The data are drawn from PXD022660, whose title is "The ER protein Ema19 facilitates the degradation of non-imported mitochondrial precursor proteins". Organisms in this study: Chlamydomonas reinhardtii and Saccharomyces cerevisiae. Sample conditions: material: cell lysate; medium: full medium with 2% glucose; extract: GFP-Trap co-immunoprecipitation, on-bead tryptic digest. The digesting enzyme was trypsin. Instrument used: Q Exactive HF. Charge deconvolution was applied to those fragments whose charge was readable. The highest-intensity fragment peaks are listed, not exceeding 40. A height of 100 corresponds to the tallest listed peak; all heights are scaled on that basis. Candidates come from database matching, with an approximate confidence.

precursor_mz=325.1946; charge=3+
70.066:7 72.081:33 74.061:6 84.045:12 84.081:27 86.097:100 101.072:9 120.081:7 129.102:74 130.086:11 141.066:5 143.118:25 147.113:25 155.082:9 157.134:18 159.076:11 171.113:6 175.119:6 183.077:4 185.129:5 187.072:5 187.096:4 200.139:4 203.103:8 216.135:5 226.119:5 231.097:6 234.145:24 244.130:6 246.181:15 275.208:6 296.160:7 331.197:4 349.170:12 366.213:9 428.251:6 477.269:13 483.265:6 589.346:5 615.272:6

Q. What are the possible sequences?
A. QALAIKDSK
Assignment confidence: 99%
Other possibilities: n/a

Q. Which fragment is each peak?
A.
m/z 74.06: y1++
m/z 84.05: imm(Q-NH3)
m/z 84.08: imm(K-NH3)
m/z 86.10: imm(L/I)
m/z 101.07: a1
m/z 129.10: y1-H2O
m/z 130.09: y1-NH3
m/z 147.11: y1
m/z 157.13: AL-CO internal
m/z 183.08: b2-NH3
m/z 185.13: AL internal
m/z 216.14: y2-H2O
m/z 234.15: y2
m/z 244.13: KD internal
m/z 296.16: b3-NH3
m/z 331.20: y6++
m/z 349.17: y3
m/z 366.21: b4-H2O
m/z 428.25: AIKD internal
m/z 477.27: y4

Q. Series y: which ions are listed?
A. y1, y2, y3, y4 and y6.

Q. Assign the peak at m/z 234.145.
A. It is y2 at m/z 234.145: the last 2 residues (SK), charge 1+.

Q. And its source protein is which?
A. DNA-directed RNA polymerase II subunit RPB1 (RPO21, P04050, Saccharomyces cerevisiae), residues 124 to 132.

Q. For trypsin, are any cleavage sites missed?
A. Number missed: 1, directly after K6.